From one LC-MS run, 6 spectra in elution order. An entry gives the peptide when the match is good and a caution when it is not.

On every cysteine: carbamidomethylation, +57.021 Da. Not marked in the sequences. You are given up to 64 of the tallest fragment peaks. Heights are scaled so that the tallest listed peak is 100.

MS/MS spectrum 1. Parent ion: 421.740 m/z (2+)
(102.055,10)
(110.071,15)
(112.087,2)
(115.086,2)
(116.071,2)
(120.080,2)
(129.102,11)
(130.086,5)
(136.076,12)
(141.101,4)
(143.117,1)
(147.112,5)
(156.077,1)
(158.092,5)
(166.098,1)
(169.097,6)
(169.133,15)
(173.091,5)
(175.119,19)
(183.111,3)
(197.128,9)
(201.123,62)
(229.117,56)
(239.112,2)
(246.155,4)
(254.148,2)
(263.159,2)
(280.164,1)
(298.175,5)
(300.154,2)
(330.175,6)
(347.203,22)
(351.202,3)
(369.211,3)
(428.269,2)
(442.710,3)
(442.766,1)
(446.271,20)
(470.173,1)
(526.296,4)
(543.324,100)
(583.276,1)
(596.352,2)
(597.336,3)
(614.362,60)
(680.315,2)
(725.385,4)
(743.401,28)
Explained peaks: 175.119 y1 +R; 246.155 y2 +A; 347.203 y3 +T; 446.271 y4 +V; 543.324 y5 +P; 614.362 y6 +A; 743.401 y7 +E; 229.117 b2 +VE; 300.154 b3 +A; 158.092 y1-17; 330.175 y3-17; 526.296 y5-17; 263.159 y5-18(2+); 596.352 y6-18; 597.336 y6-17; 725.385 y7-18; 201.123 a2; 141.101 int AP-28; 169.097 int AP; 169.133 int PV-28; 173.091 int TA; 197.128 int PV; 280.164 int PVT-18; 298.175 int PVT; 369.211 int APVT; 102.055 imm(E); 112.087 imm(R-17)
Peptide: VEAPVTAR
Estimated probability: 0.99
Alternative assignments: none

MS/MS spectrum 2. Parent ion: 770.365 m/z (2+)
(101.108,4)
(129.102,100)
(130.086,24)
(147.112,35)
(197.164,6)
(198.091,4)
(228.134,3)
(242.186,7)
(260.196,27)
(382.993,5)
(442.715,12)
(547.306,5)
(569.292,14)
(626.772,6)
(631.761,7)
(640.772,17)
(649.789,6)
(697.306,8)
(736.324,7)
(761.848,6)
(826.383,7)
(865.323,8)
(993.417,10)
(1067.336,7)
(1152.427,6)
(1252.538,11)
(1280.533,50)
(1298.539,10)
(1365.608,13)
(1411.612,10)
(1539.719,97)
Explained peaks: 147.112 y1 +K; 260.196 y2 +I; 547.306 y5 +GTE; 826.383 y8 +AAD(+21.98); 1298.539 y12; 649.789 y12(2+); 1411.612 y13 +L; 242.186 b2 +KL; 993.417 b9; 1280.533 b12 +GTE; 640.772 b12(2+); 697.306 b13(2+) +I; 129.102 y1-18; 130.086 y1-17; 631.761 b12-18(2+); 101.108 a1; 1252.538 a12; 761.848 p-17(2+); 1539.719 p; 228.134 int LN
Peptide: KLNENDAADGTEIK plus a sodium ion in place of a proton (+21.982 Da), site not determined
Estimated probability: 0.40
Alternative assignments: none

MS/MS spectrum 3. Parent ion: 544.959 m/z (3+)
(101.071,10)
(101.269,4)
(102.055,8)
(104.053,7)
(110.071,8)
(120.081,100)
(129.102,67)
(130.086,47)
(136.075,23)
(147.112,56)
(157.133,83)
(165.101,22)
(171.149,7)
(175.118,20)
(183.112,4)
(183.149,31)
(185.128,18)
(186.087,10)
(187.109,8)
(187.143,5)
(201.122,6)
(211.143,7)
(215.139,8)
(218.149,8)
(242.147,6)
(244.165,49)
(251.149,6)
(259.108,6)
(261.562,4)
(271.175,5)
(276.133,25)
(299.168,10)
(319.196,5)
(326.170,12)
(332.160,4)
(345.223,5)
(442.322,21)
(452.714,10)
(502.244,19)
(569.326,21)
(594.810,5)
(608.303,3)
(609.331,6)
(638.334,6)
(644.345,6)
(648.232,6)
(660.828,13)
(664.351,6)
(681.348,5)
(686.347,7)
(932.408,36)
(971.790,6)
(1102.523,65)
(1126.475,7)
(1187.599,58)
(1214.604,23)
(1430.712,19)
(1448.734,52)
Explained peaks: 147.112 y1 +K; 218.149 y2 +A; 319.196 y3 +T; 1448.734 y15; 185.128 b2 +AL; 242.147 b3 +G; 299.168 b4 +G; 932.408 b10; 1102.523 b12 +IG; 129.102 y1-18; 130.086 y1-17; 201.122 y2-17; 1430.712 y15-18; 157.133 a2; 271.175 a4; 186.087 int GGA; 101.071 imm(Q)
Peptide: ALGGALQPGEIGIVTAK + a calcium ion in place of two protons (+37.947 Da) (site open)
Estimated probability: 0.90
Alternative assignments: none

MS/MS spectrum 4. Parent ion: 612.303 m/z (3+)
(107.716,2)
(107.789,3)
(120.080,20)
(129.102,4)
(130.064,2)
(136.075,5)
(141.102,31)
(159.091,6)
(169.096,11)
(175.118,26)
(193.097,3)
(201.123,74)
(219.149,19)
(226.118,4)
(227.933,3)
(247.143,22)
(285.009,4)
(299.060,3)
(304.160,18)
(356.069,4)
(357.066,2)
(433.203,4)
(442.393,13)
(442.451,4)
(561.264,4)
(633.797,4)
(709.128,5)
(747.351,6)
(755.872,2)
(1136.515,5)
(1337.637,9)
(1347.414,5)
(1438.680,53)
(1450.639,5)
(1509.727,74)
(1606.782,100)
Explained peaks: 175.118 y1 +R; 304.160 y2 +E; 433.203 y3 +E; 561.264 y4 +Q; 747.351 y5 +W; 633.797 y10(2+); 1337.637 y11 +A; 1438.680 y12 +T; 1509.727 y13 +A; 1606.782 y14 +P; 1136.515 y9-17; 201.123 a2; 141.102 int PA-28; 169.096 int PA; 159.091 imm(W)
Peptide: DIPATALALAEWQEER plus a sodium ion in place of a proton (+21.982 Da), site not determined
Estimated probability: 0.90
Alternative assignments: none

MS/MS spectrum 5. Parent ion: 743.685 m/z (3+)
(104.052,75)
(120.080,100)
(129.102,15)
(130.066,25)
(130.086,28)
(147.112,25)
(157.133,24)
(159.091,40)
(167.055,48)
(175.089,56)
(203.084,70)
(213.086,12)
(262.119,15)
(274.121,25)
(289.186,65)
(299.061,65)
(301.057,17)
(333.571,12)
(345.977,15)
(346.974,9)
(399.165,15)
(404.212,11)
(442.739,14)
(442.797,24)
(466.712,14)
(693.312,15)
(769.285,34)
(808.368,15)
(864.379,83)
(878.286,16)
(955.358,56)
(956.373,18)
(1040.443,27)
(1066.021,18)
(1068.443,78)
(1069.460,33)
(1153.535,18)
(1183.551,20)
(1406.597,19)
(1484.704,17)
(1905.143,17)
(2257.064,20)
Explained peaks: 147.112 y1 +K; 289.186 y3 +AA; 404.212 y4 +D; 693.312 y7 +SAM; 864.379 y10 +GGG; 203.084 b2 +MA; 274.121 b3 +A; 769.285 b7; 955.358 b8 +W; 1068.443 b9 +I; 129.102 y1-18; 130.086 y1-17; 175.089 a2; 262.119 int FN; 104.052 imm(M); 120.080 imm(F); 159.091 imm(W)
Peptide: MAAFNPDWIIALGGGSAMDAAK + a sodium ion in place of a proton (+21.982 Da) (site open)
Estimated probability: 0.40
Alternative assignments: none

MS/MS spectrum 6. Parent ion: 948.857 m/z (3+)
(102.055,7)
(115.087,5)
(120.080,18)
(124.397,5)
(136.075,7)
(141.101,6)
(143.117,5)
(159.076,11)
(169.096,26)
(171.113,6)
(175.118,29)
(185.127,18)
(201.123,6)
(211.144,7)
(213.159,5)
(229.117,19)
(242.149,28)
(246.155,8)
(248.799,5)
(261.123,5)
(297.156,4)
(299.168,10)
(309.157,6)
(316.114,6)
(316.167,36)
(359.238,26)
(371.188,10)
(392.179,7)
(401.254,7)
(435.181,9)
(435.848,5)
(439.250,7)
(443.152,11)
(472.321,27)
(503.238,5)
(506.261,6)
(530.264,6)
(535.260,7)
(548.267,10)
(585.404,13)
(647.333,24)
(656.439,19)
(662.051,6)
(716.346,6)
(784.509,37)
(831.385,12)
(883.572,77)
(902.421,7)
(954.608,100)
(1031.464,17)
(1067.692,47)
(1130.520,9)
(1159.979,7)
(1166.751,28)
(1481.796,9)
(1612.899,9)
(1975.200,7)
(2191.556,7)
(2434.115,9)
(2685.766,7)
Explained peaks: 175.118 y1 +R; 246.155 y2 +A; 359.238 y3 +I; 472.321 y4 +L; 585.404 y5 +L; 656.439 y6 +A; 784.509 y7 +Q; 883.572 y8 +V; 954.608 y9 +A; 1067.692 y10 +L; 1166.751 y11 +V; 242.149 b3 +AAV; 371.188 b4 +E; 647.333 b6 +YL; 115.087 a2; 141.101 int PA-28; 143.117 int AV-28; 159.076 int SA; 169.096 int PA; 171.113 int AV; 185.127 int LA; 201.123 int LS; 211.144 int LP; 213.159 int VL; 229.117 int VE; 299.168 int AVQ; 316.114 int AED; 392.179 int VEY; 102.055 imm(E); 120.080 imm(F); 136.075 imm(Y)
Peptide: AAVEYLPAFLSAEDAEVLAVQALLIAR picked at isotope +1
Estimated probability: 0.99
Alternative assignments: none

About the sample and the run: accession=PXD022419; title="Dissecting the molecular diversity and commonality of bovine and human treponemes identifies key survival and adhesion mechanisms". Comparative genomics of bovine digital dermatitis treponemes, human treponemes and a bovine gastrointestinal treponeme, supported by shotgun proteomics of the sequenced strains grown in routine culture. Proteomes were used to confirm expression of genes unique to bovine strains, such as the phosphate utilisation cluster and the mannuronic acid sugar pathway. The protein sample was treated with trypsin for digestion. The mass spectrometer used for acquisition was Q Exactive.